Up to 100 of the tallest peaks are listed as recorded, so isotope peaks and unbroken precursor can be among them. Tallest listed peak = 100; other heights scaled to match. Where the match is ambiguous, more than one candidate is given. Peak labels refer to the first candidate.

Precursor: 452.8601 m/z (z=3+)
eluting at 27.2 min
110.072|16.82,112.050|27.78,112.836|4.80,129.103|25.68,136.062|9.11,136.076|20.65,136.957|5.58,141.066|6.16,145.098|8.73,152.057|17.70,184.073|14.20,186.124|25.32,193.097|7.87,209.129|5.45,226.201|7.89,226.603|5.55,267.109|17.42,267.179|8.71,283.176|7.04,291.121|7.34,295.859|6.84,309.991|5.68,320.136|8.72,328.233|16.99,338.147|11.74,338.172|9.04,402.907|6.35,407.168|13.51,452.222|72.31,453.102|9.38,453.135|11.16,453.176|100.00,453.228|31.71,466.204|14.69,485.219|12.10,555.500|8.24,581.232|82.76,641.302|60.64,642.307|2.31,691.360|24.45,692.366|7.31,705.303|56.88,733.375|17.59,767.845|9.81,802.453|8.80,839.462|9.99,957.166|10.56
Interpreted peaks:
- 485.219: y(3)
- 705.303: y(5)
- 267.109: b(2)
- 338.147: b(3)
- 466.204: b(4)
- 581.232: b(5)
- 291.121: b(5)^2
- 641.302: y(5)-CH4SO
- 320.136: b(3)-H2O
- 110.072: imm. H
- 136.076: imm. Y
- 642.307: y(5)-CH4SO+i
Proposed sequence: HEAQDAGYRM[+15.9949]Y
Reliability: very strong, 99%
Not ruled out: none
Calculated monoisotopic mass: 1355.5564 Da
Precursor mass error: +1.5 ppm
Share of listed intensity explained: 35%
Cleavages seen: 6 of 10
Measured neutral mass: 1355.558 Da
Residues the ladder does not order: H1-E2, G7-Y8, R9-Y11

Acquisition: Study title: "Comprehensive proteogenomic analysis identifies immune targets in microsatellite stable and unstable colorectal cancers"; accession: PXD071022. Material from Homo sapiens was analysed. Conditions of this sample: material: primary tumor tissue (rectum); clinical group: rectum adenocarcinoma; extract: HLA class I peptides (W6/32 immunoprecipitation). No protease step here; the peptides were measured undigested. The measurements were made on Orbitrap Ascend.